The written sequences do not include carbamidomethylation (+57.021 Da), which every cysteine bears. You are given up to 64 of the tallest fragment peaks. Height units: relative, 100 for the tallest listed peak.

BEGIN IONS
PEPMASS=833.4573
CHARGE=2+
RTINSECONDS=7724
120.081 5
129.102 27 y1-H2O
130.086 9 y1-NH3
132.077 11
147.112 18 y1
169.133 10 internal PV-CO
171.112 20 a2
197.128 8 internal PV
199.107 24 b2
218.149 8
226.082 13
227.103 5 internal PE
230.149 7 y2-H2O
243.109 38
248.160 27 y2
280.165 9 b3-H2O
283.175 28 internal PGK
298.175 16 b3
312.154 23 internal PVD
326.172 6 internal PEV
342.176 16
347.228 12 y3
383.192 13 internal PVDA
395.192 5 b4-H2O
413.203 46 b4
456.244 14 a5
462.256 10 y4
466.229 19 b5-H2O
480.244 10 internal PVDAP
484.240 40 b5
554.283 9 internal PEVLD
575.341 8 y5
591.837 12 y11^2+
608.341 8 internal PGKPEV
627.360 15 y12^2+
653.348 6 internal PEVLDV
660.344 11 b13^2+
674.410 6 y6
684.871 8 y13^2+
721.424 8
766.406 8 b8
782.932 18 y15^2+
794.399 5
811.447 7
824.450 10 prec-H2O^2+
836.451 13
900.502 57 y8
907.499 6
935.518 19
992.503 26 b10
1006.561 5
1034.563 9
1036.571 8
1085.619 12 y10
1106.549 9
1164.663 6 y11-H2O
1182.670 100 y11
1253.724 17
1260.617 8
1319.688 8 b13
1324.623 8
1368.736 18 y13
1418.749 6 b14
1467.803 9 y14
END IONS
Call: TPVDAPGKPEVLDVTK [99%]
PTMs: none; Formula: C74H124N18O25; Calculated monoisotopic mass: 1664.8985 Da; Error: +0.9 ppm; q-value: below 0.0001; Protein's organism: Danio rerio; Neutral mass: 1664.900 Da; Stretches of unproven order: G7-K8, P9-E10

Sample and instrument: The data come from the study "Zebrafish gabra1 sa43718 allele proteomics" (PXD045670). The sample was obtained from Danio rerio. Experimental condition: material: whole brain homogenate. Digestion was done with trypsin. The mass spectrometer was Q Exactive.